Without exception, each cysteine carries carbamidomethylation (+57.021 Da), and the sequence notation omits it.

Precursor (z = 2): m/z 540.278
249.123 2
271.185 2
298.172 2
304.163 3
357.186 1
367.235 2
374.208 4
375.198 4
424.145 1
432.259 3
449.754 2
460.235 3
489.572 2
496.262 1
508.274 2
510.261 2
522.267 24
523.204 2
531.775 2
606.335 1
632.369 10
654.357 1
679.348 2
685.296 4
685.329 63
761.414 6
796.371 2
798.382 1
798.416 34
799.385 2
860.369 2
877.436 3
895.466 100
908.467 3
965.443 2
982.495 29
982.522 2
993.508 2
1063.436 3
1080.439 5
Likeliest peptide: PSPLYFAER (0.99)
Calculated monoisotopic mass: 1078.5447 Da; Intensity explained: 76%; Backbone bonds with an ion: 7 of 8; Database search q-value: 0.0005; From protein: Tryptophan synthase beta chain (trpB, P12290); Protein's organism: Caulobacter vibrioides
Identified fragments:
249.123 2 ?
271.185 2 ?
298.172 2 ?
304.163 3 y2
357.186 1 y3-H2O
367.235 2 ?
374.208 4 int(PLY)
375.198 4 y3
424.145 1 ?
432.259 3 ?
449.754 2 ?
460.235 3 ?
489.572 2 ?
496.262 1 ?
508.274 2 ?
510.261 2 ?
522.267 24 y4
523.204 2 ?
531.775 2 ?
606.335 1 ?
632.369 10 ?
654.357 1 ?
679.348 2 ?
685.296 4 ?
685.329 63 y5
761.414 6 ?
796.371 2 ?
798.382 1 ?
798.416 34 y6
799.385 2 ?
860.369 2 ?
877.436 3 ?
895.466 100 y7
908.467 3 ?
965.443 2 ?
982.495 29 y8
982.522 2 ?
993.508 2 ?
1063.436 3 ?
1080.439 5 ?

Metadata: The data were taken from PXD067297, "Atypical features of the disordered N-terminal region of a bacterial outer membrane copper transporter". Organism: Caulobacter vibrioides NA1000. The digest was prepared with trypsin. Spectrometer: timsTOF Pro.